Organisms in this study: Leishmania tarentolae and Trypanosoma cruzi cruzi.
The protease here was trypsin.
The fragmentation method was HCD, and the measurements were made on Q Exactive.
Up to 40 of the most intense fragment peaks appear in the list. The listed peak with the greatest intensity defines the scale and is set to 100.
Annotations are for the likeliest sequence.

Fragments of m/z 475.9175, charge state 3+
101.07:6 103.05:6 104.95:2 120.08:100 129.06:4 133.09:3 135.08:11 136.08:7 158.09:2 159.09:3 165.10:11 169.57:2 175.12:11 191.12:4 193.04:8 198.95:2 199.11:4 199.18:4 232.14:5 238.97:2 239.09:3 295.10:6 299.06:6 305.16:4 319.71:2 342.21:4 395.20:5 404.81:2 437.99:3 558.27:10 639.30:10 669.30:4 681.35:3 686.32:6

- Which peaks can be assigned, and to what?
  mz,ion
175.12,y1
232.14,y2
395.20,y3
558.27,y4
686.32,y5
342.21,b3
158.09,y1-NH3
669.30,y5-NH3
199.18,a2
101.07,imm(Q)
136.08,imm(Y)

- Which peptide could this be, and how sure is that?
  * ILDPTSLQYYGR | 99%